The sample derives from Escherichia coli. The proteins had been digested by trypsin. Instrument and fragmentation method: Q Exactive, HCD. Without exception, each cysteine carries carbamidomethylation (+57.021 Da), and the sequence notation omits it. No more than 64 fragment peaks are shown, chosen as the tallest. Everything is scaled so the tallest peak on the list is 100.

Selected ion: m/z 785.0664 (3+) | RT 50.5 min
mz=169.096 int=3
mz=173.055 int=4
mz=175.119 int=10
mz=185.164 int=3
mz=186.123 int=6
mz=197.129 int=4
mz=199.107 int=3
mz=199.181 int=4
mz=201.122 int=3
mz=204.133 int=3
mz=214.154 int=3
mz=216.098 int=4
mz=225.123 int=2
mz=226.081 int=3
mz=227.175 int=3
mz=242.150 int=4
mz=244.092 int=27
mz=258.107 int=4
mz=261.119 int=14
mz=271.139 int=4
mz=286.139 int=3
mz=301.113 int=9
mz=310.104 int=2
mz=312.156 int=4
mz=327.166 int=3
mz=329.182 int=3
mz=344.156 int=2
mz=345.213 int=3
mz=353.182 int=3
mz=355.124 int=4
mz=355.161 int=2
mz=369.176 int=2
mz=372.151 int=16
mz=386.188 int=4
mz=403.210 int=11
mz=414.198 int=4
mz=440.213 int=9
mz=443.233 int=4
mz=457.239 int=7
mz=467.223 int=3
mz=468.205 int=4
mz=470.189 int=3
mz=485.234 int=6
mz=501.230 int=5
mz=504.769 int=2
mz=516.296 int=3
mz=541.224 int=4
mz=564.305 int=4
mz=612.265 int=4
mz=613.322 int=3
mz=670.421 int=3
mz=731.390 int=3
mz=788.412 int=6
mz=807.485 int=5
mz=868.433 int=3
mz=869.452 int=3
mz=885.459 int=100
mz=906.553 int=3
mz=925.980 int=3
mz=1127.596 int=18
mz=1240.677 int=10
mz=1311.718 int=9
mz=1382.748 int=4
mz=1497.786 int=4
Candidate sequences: {"AGDQIQSGVDAAIK[Glutaryl]PGNTLPMR": "90%"}
Formula: C99H165N29O35S
Monoisotopic mass: 2352.1744 Da
Matched intensity: 73%
Backbone bonds with an ion: 14 of 21
Protein: Large ribosomal subunit protein uL2 (rplB, P60424)
Annotated peaks: 175.119 = y1, 403.210 = y3, 516.296 = y4, 731.390 = y6, 788.412 = y7, 885.459 = y8, 443.233 = y8^2, 1127.596 = y9, 564.305 = y9^2, 1240.677 = y10, 1311.718 = y11, 1382.748 = y12, 1497.786 = y13, 244.092 = b3, 372.151 = b4, 485.234 = b5, 386.188 = y3-17, 868.433 = y8-17, 925.980 = y17-18^2, 226.081 = b3-18, 355.124 = b4-17, 467.223 = b5-18, 468.205 = b5-17, 216.098 = a3, 344.156 = a4, 457.239 = a5, 173.055 = int GD, 214.154 = int QI-28, 242.150 = int QI, 258.107 = int DAA, 286.139 = int VDA, 301.113 = int GDQ, 329.182 = int IQS, 414.198 = int GDQI